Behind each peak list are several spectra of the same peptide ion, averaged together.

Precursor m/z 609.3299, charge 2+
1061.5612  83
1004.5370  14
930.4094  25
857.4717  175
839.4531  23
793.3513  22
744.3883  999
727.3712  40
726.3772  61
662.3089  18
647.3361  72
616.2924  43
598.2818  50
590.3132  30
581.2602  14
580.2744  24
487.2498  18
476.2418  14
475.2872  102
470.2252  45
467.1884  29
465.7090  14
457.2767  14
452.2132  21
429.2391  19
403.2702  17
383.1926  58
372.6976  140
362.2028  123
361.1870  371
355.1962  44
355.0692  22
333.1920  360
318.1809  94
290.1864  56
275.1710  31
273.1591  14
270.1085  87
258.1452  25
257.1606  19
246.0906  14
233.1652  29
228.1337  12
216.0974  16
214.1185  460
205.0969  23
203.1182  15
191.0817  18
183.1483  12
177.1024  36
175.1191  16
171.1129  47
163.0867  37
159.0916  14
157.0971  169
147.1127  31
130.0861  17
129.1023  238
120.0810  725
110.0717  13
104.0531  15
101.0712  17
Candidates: {"[+43.0058]-LGFLPGDLSQK": "99%"}
Calculated mass: 1216.6452 Da; Cleavages seen: 10 of 10; Protein match: PhoH-like protein (ybeZ, P0A9K3); Residues: 181-191; Stretches of unproven order: none
Fragment annotation: y_1 (147.11), y_2 (275.17), y_3 (362.20), y_4 (475.29), y_5 (590.31), y_6 (647.34), y_7 (744.39), y_7^2+ (372.70), y_8 (857.47), y_8^2+ (429.24), y_9 (1004.54), y_10 (1061.56), b_1 (157.10), b_2 (214.12), b_3 (361.19), y_1-17 (130.09), y_2-18 (257.16), y_2-17 (258.15), y_4-18 (457.28), y_7-18 (726.38), y_8-18 (839.45), a_1 (129.10), a_3 (333.19), int. GF-28 (177.10), int. GF (205.10), int. SQ (216.10), int. PGD (270.11), int. GFL (318.18), int. LPGD (383.19), int. PGDLS (470.23), int. PGDLSQ (598.28), imm(Q) (101.07), imm(F) (120.08), y_7-18 isotope (727.37)

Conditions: The sample was taken from Escherichia coli. Ions fragmented via HCD.